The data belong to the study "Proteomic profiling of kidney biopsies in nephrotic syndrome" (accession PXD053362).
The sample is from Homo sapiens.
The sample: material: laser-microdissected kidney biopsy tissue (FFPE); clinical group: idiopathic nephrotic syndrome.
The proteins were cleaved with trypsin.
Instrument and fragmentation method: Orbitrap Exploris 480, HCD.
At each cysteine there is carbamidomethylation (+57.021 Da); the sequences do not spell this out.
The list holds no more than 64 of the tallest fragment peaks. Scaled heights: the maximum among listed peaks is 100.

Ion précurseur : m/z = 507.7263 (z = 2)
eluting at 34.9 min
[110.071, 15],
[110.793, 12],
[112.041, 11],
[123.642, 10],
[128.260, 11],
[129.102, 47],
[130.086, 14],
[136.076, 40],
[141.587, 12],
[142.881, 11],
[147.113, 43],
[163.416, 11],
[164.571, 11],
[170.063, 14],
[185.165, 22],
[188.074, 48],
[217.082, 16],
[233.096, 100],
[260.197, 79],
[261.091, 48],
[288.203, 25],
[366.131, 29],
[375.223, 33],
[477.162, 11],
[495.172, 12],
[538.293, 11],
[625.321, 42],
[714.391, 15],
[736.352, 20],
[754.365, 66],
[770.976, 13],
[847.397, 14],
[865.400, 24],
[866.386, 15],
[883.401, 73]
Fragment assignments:
* 147.113 = y1 +K
* 260.197 = y2 +L
* 375.223 = y3 +D
* 538.293 = y4 +Y
* 625.321 = y5 +S
* 754.365 = y6 +E
* 883.401 = y7 +E
* 261.091 = b2 +ME
* 477.162 = b4 +ES
* 129.102 = y1-H2O
* 130.086 = y1-NH3
* 736.352 = y6-H2O
* 865.400 = y7-H2O
* 866.386 = y7-NH3
* 233.096 = a2
* 217.082 = ES internal
* 366.131 = SYD internal
* 495.172 = ESYD internal
* 136.076 = immonium Y
Peptide call: MEESYDLK
Confidence in the match: 99%
Mods: none | Error: +0.5 ppm | Intensity explained: 74% | Backbone bonds with an ion: 7 of 7 | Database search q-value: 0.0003 | Protein's organism: Homo sapiens